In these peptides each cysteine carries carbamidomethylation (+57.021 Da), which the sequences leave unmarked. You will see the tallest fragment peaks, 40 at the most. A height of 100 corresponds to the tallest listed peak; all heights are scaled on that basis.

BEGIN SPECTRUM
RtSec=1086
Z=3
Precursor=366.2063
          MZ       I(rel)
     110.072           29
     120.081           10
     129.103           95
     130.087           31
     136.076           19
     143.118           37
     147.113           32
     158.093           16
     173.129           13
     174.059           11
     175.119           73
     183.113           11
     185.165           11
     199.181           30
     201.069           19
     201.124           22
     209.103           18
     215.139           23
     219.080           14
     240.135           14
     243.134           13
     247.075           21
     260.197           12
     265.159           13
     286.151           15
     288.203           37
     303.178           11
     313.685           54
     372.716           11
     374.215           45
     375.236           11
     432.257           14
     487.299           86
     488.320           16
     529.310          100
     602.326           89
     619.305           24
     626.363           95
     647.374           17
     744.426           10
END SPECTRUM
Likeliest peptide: LLEDPPKER (firm)
Chemical formula: C48H81N13O16
Calculated monoisotopic mass: 1095.5924 Da
Precursor error: +4.2 ppm
Explained intensity: 34%
Cleavages seen: 4 of 8
Protein match: Glutamate rich 3 (Erich3, F6QRE9)
Position in protein: 1320-1328
Organism: Mus musculus
Precursor neutral mass: 1095.597 Da
Stretches of unproven order: L1-D4, K7-E8
Explained peaks: 158.093 [y_1-NH3] | 175.119 [y_1] | 199.181 [a_2] | 265.159 [y_4²⁺] | 286.151 [y_2-H2O] | 313.685 [y_5²⁺] | 432.257 [y_3] | 529.310 [y_4] | 626.363 [y_5]

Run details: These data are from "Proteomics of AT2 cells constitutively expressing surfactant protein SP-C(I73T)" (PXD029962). This sample is of Mus musculus origin. The sample was digested using trypsin. How were the spectra acquired? On Q Exactive HF, using HCD.